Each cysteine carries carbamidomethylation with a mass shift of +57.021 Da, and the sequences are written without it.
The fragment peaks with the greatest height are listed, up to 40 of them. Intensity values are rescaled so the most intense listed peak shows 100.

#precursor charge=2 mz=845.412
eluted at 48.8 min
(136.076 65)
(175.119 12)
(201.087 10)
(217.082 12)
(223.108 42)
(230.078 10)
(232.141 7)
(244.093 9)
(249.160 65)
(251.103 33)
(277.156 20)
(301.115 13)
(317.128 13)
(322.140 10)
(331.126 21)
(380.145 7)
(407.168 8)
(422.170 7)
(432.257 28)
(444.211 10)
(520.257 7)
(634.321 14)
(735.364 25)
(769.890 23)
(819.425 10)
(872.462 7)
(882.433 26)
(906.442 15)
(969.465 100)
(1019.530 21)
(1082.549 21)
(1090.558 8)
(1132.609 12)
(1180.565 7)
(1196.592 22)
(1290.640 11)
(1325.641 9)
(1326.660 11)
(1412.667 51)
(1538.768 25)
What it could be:
* YISENISFTSDSIGR at M+1 [0.90]
Mods: none; Molecular formula: C73H113N19O27; Share of listed intensity explained: 63%; Precursor neutral mass: 1688.809 Da (M+1 peak)
Assignments:
969.465 y9
249.160 a2
136.076 imm Y
1412.667 y13
432.257 y4
882.433 y8
735.364 y7
1196.592 y11
1082.549 y10
331.126 internal SEN
277.156 b2
634.321 y6
217.082 internal SE
175.119 y1
444.211 internal ISEN
244.093 internal EN
1325.641 y12
232.141 y2

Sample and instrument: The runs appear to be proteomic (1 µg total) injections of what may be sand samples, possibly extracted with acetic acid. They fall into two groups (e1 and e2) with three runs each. Enzyme: trypsin. Frag. method: HCD.